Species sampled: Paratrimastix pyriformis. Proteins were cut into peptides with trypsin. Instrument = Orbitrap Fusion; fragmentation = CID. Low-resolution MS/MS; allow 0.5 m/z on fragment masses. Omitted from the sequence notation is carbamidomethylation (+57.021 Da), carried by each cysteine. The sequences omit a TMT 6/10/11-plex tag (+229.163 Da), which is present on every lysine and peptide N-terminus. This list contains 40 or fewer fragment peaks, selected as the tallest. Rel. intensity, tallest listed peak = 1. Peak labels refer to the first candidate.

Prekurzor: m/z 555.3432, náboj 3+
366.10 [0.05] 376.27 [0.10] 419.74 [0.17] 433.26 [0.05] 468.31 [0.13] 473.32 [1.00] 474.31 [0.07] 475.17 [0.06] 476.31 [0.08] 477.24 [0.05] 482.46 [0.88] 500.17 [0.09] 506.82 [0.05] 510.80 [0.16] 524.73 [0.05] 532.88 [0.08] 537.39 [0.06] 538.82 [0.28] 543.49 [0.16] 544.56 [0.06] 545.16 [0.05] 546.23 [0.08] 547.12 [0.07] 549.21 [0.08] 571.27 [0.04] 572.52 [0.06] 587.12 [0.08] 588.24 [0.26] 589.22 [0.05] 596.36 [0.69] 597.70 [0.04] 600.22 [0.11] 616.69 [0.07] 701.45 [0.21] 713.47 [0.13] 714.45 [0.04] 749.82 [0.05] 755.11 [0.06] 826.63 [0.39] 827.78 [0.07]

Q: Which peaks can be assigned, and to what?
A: 376.27: y1; 419.74: y5^2+; 473.32: y2; 474.31: y2 M+1; 476.31: y6^2+; 482.46: b6^2+; 532.88: y7^2+; 538.82: b7^2+; 596.36: b8^2+; 600.22: b3; 701.45: y4; 713.47: b4; 714.45: b4 M+1; 826.63: b5; 827.78: b5 M+1

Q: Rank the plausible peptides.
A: LQELLHIDPK [confident]

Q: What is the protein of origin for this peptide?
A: Narbonolide/10-deoxymethynolide synthase PikA1 (PAPYR_8948, A0ABQ8U9J5), residues 912 to 921.

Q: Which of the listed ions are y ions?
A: y1, y2, y4, y5, y6 and y7.